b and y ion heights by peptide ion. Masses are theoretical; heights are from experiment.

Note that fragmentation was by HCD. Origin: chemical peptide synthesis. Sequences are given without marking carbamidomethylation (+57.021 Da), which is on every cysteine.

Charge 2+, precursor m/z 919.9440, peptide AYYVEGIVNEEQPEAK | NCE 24
147.113,4 (y1)
218.150,9 (y2)
235.108,20 (b2)
398.171,62 (b3)
444.245,98 (y4)
497.239,27 (b4)
572.304,16 (y5)
626.282,20 (b5)
683.304,22 (b6)
701.346,18 (y6)
721.362,4 (y13++)
796.388,40 (b7)
802.894,16 (y14++)
830.389,16 (y7)
895.456,22 (b8)
944.432,73 (y8)
1043.500,100 (y9)
1138.542,7 (b10)
1156.584,13 (y10)
1213.606,73 (y11)
1342.649,40 (y12)
1395.643,11 (b12)
1441.717,20 (y13)

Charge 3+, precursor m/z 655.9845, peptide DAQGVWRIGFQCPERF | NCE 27
166.086,5 (y1)
187.071,14 (b2)
274.645,3 (y4++)
315.130,8 (b3)
322.187,2 (y2)
354.660,2 (y5++)
372.151,13 (b4)
407.204,2 (b7++)
418.690,1 (y6++)
471.220,5 (b5)
548.283,15 (y4)
655.327,17 (y10++)
708.313,10 (y5)
748.367,62 (y11++)
797.901,15 (y12++)
813.400,1 (b7)
826.412,100 (y13++)
836.372,4 (y6)
890.441,17 (y14++)
926.484,2 (b8)
983.506,2 (b9)
1040.462,2 (y8)

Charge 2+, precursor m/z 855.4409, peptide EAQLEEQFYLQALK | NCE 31
147.113,24 (y1)
201.087,8 (b2)
260.197,25 (y2)
329.146,97 (b3)
331.234,44 (y3)
442.230,14 (b4)
459.293,48 (y4)
571.272,11 (b5)
572.377,54 (y5)
700.315,6 (b6)
735.440,62 (y6)
828.373,5 (b7)
882.508,70 (y7)
975.442,8 (b8)
1010.567,49 (y8)
1138.505,2 (b9)
1139.609,100 (y9)
1268.652,97 (y10)
1381.736,52 (y11)

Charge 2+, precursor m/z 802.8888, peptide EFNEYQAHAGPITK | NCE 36
147.113,33 (y1)
248.160,100 (y2)
277.118,34 (b2)
361.245,7 (y3)
362.211,3 (y7++)
391.161,35 (b3)
458.297,37 (y4)
515.319,82 (y5)
520.204,17 (b4)
543.291,12 (y10++)
586.356,75 (y6)
607.812,2 (y11++)
664.833,3 (y12++)
683.267,4 (b5)
723.415,55 (y7)
794.452,54 (y8)
882.363,5 (b7)
922.510,24 (y9)
1019.422,8 (b8)
1085.574,33 (y10)
1090.459,6 (b9)
1147.480,9 (b10)
1214.616,13 (y11)
1328.659,12 (y12)

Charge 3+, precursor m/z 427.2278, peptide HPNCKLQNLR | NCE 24
175.119,5 (y1)
235.119,8 (b2)
288.203,3 (y2)
319.147,2 (b5++)
322.198,4 (y5++)
375.689,6 (b6++)
386.245,1 (y6++)
402.246,11 (y3)
466.261,3 (y7++)
509.193,3 (b4)
523.282,18 (y8++)
530.305,24 (y4)
553.282,1 (b9++)
571.809,100 (y9++)
637.287,3 (b5)
643.389,16 (y5)
771.484,3 (y6)
931.514,4 (y7)
1045.557,2 (y8)

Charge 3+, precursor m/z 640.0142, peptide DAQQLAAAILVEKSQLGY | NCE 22
182.081,68 (y1)
187.071,8 (b2)
239.103,92 (y2)
315.130,13 (b3)
352.187,26 (y3)
443.188,11 (b4)
462.245,26 (y8++)
518.787,32 (y9++)
556.273,18 (b5)
567.277,13 (y5)
575.329,11 (y10++)
627.310,16 (b6)
676.383,8 (b13++)
695.372,39 (y6)
698.347,18 (b7)
719.899,5 (b14++)
738.427,5 (y14++)
769.384,71 (b8)
783.928,34 (b15++)
802.456,13 (y15++)
824.415,100 (y7)
840.470,45 (b16++)
866.486,8 (y16++)
868.981,21 (b17++)
882.468,79 (b9)
923.483,100 (y8)
995.552,26 (b10)
1036.567,39 (y9)
1094.620,5 (b11)
1223.663,3 (b12)